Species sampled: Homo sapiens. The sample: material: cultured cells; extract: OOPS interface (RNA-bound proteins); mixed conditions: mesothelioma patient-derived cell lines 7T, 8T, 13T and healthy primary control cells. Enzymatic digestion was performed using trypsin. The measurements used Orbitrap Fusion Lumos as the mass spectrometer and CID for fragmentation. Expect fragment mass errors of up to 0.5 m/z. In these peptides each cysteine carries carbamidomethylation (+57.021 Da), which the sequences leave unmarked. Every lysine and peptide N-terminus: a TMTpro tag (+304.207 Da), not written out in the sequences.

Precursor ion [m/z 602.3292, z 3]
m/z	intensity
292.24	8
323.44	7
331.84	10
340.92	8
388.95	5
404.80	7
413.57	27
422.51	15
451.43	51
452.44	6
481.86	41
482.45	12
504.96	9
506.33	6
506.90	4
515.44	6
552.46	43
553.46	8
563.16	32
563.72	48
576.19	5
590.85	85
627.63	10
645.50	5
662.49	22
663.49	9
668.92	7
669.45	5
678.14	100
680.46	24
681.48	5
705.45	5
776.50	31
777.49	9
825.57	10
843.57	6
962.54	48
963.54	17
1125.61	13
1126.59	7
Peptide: AEAEAWYQTK
Confidence in the match: very strong, 99%
Precursor error: +0.3 ppm; Intensity explained: 71%; Bonds covered: 6 of 9; Residues the ladder does not order: A1-E4
Peak labels: 340.92: y3 2+, 388.95: b5 2+, 422.51: y4 2+, 451.43: y1, 452.44: y1 13C, 481.86: b6 2+, 506.33: y5-H2O 2+, 515.44: y5 2+, 552.46: y2, 553.46: y2 13C, 563.72: b7 2+, 627.63: b8 2+, 662.49: y3-H2O, 668.92: b9-H2O 2+, 678.14: b9 2+, 680.46: y3, 681.48: y3 13C, 705.45: b4, 776.50: b5, 777.49: b5 13C, 825.57: y4-H2O, 843.57: y4, 962.54: b6, 963.54: b6 13C, 1125.61: b7, 1126.59: b7 13C